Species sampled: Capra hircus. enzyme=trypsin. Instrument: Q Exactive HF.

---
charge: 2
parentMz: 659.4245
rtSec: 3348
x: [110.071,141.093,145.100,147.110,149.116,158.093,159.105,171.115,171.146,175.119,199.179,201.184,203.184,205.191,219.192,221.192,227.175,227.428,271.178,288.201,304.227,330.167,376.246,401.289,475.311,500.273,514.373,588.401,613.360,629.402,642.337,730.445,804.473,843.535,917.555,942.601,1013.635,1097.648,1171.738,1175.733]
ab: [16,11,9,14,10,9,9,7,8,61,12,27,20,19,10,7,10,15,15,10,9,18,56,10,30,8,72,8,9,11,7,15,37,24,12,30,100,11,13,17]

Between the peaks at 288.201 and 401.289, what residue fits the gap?
The match is leucine or isoleucine (L/I): gap 113.088, residue mass 113.084.

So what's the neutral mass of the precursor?
The m/z less the proton mass (1.00728), all multiplied by 2, is 1316.834 Da.

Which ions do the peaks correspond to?
175.12 y1, 288.20 y2, 401.29 y3, 514.37 y4, 629.40 y5, 730.45 y6, 843.54 y7, 942.60 y8, 376.25 b1, 475.31 b2, 588.40 b3, 804.47 b5, 917.56 b6, 158.09 y1-NH3, 271.18 y2-NH3, 199.18 int. IL-CO, 227.18 int. IL, 330.17 int. ITD

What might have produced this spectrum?
[+304.2054]-AVITDILLR (99%)

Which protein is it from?
Actin filament-associated protein 1 (A0A8C2R1V1), residues 29 to 37 (not unique: other genes encoding it, 2).